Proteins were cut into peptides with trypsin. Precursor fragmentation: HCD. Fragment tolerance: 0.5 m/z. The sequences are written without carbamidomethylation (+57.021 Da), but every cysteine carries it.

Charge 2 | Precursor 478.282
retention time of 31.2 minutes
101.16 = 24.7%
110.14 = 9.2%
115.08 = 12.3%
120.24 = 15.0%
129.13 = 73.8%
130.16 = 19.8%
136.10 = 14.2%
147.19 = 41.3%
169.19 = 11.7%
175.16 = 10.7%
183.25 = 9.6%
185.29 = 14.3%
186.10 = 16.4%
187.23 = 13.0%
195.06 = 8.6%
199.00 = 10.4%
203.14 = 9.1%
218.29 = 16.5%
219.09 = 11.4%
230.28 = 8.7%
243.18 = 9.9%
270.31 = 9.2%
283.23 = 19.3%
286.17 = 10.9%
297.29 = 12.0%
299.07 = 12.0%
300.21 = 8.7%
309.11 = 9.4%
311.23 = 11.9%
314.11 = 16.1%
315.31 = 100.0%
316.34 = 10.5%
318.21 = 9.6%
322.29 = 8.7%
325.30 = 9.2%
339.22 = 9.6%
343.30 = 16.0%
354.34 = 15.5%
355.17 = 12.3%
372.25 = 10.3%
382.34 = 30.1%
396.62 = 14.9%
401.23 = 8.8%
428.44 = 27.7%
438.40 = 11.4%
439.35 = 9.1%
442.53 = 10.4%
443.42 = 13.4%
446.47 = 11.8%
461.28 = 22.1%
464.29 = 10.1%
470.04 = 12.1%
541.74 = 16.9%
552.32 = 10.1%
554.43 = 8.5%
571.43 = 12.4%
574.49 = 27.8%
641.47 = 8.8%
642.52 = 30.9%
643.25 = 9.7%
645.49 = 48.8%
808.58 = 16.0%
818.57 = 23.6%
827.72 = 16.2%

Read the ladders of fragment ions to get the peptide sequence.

The precursor's neutral mass is 954.549 Da, given m/z 478.282 and charge 2+.

In the y series, reading runs from the C-terminus and begins at water plus a proton (19.018):
y1 147.19: +128.17 = K/Q
y2 218.29: +71.10 = A
y3 315.31: +97.02 = P
y4 428.44: +113.13 = L/I
y6 642.52: +214.08 = a gap that may be D + V, or L/I + T (this step gives no order)
y8 827.72: +185.20 = a gap that may be A + N, or G + K/Q (this step gives no order)
Intact peptide (MH+) less the final y ion: 127.84 = a gap that may be K/Q, or A + G (this step gives no order)

b ions, from the N-terminus, starting at a proton (1.007):
b? 129.13: +128.12 = a gap that may be K/Q, or A + G (this step gives no order)
b? 186.10: +56.97 = G
b? 314.11: +128.01 = K/Q
b? 641.47: +327.36 = a gap, not read here
Gap between the last b ion and the whole peptide (MH+, less water): 296.08 = a gap, not read here

From these steps alone: [gap 128.12]G(K/Q)[gap 214.08]LPA(K/Q). Leu and Ile weigh the same, so both are written L.

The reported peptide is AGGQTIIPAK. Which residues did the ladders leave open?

AG accounts for the 128.12 gap (calc. 128.059).
TI accounts for the 214.08 gap (calc. 214.132).
Whole peptide: calculated 954.550 Da, measured 954.549.

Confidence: almost certain, 99%
Assignments: 147.19 y(1) | 218.29 y(2) | 315.31 y(3) | 428.44 y(4) | 642.52 y(6) | 827.72 y(8) | 129.13 b(2) | 186.10 b(3) | 314.11 b(4) | 641.47 b(7) | 101.16 a(2) | 286.17 a(4) | 297.29 b(4)-NH3 or y(3)-H2O